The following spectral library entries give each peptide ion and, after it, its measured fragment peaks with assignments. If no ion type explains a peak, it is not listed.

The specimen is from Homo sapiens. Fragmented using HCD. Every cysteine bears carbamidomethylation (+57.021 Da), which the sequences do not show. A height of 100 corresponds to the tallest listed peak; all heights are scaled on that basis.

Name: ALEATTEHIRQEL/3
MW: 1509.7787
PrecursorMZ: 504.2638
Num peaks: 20
110.072 17 H immonium
157.134 100 a2
185.129 23 b2
243.134 9 y2-H2O
389.219 17 y6-H2O²⁺
398.228 11 y6²⁺
513.271 11 y8²⁺
528.279 4 y4-NH3
545.304 22 y4
563.796 16 y9²⁺
590.310 8 y10-H2O²⁺
599.316 31 y10²⁺
654.830 36 y11-H2O²⁺
658.388 19 y5
663.836 37 y11²⁺
720.375 4 y12²⁺
795.450 29 y6
924.486 14 y7
1025.541 15 y8
1126.586 10 y9
Conf.: highly likely

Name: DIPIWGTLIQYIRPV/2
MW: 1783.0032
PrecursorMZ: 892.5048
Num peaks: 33
136.076 15 Y immonium
159.077 5 internal GT
159.092 22 W immonium
183.149 70 internal IP-CO
197.129 5 y2-H2O
199.180 4 internal LI-CO
201.124 29 a2
211.144 48 internal IP
215.139 24 y2
227.175 5 internal LI
229.118 8 b2
242.150 5 internal IQ
326.170 24 b3
354.218 3 y3-NH3
355.233 4 internal LIQ
371.240 26 y3
397.221 6 internal PIW
439.259 3 b4
484.324 8 y4
555.296 5 internal PIWGT
625.336 7 b5
647.384 24 y5
775.450 34 y6
776.439 5 b13-H2O²⁺
778.457 7 y13²⁺
888.528 47 y7
1001.608 25 y8
1102.654 15 y9
1159.687 100 y10
1345.766 97 y11
1458.839 5 y12
1459.851 6 y12 M+1
1555.907 6 y13
Conf.: almost certain